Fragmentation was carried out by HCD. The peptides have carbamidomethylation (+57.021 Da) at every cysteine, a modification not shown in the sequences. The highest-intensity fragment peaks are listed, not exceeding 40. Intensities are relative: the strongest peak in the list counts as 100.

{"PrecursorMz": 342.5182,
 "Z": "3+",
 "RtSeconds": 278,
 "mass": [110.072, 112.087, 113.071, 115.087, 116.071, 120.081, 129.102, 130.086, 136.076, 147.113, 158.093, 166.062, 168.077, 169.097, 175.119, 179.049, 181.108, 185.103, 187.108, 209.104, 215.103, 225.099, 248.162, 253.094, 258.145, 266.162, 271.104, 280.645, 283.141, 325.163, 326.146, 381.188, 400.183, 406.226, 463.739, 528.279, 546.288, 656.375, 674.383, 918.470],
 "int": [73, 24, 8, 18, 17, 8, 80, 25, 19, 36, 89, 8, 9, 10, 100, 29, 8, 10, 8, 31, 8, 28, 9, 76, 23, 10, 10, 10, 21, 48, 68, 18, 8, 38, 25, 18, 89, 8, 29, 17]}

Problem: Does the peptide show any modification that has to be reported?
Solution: Modifications to report: none.

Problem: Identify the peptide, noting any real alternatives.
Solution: VDHKPSNTK (99%)

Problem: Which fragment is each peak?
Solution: y1 (147.113), y2 (248.162), y5 (546.288), y6 (674.383), y7++ (406.226), y8++ (463.739), b2 (215.103), y1-H2O (129.102), y1-NH3 (130.086), y2-NH3++ (116.071), y5-H2O (528.279), y6-H2O (656.375), b5-NH3++ (280.645), b7-NH3++ (381.188), a2 (187.108), int(PSNT) (400.183), imm H (110.072)

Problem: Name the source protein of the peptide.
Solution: Immunoglobulin heavy constant gamma 2 (IGHG2, P01859), residues 85 to 93 (shared; other genes: 1).